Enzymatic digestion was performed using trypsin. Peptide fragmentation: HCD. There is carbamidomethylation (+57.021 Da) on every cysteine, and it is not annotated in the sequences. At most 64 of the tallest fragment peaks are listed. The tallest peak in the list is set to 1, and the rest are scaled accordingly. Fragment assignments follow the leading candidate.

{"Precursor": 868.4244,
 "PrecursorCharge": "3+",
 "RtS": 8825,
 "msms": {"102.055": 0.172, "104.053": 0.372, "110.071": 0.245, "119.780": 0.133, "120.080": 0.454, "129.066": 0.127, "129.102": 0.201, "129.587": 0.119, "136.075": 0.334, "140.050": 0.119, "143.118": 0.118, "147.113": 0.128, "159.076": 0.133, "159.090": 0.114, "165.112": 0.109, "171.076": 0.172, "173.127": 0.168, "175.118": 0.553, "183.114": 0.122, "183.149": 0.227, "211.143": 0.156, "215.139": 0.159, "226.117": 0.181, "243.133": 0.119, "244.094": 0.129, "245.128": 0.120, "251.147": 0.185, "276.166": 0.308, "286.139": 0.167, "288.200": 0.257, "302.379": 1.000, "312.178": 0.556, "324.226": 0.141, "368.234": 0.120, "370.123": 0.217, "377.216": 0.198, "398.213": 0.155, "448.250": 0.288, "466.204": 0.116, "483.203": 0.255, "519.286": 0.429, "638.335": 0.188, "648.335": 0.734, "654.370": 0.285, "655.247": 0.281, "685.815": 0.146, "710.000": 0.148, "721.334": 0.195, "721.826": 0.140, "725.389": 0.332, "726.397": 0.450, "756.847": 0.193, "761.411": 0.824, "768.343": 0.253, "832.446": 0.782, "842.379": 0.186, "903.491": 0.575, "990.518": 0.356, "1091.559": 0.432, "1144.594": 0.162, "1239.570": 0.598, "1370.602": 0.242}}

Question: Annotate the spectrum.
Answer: 102.055 imm(E) | 104.053 imm(M) | 159.076 internal-SA | 175.118 y1 | 215.139 internal-EL-28 | 243.133 internal-EL | 251.147 y5-18^2 | 276.166 y2 | 286.139 internal-LGD | 370.123 b3 | 377.216 y3 | 448.250 y4 | 483.203 b4 | 519.286 y5 | 648.335 y6 | 655.247 b6 | 685.815 b12^2 | 721.334 b13^2 | 721.826 b13^2+i | 756.847 b14^2 | 761.411 y7 | 768.343 b7 | 832.446 y8 | 842.379 b16-17^2 | 903.491 y9 | 990.518 y10 | 1091.559 y11 | 1144.594 y12-18 | 1239.570 b11 | 1370.602 b12

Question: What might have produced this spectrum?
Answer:
1. (pyro)-QEELGDLVDKEMAATSAAIEAATTR [confident, 99%]

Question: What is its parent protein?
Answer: Huntingtin-interacting protein 1 (Hip1, Q8VD75, Mus musculus), residues 768 to 792 (other genes whose proteins hold it: 1).

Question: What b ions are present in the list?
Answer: b3, b4, b6, b7, b11, b12, b13 and b14.